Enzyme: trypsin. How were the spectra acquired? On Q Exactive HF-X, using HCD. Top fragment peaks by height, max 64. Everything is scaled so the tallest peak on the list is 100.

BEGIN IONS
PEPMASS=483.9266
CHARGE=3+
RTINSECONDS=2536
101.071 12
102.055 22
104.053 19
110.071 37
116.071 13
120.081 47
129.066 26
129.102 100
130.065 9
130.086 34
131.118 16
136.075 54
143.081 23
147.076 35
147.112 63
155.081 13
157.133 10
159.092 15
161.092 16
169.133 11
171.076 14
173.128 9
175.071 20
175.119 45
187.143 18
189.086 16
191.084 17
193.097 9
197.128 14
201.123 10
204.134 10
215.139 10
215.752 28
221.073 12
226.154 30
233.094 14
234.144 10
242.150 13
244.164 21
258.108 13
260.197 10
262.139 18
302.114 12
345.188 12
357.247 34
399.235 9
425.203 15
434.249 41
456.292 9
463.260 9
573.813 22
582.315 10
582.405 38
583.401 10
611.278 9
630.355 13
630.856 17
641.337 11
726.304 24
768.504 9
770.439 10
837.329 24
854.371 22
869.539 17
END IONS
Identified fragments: 129.102 [y1-H2O] | 147.112 [y1] | 582.405 [y5] | 147.076 [a2] | 357.247 [y3] | 130.086 [y1-NH3] | 175.071 [b2] | 104.053 [immonium M] | 869.539 [y8] | 258.108 [b3-H2O] | 260.197 [y2] | 768.504 [y7]
Matches:
* SSTSSMTSVPKPLK, probability 99%
Formula: C61H108N16O22S | Error: +2.4 ppm | Explained intensity: 30% | Bond coverage: 7 of 13 | Neutral mass: 1448.758 Da | Order not fixed by the main ion series: T3-M6, S8-V9, P10-K11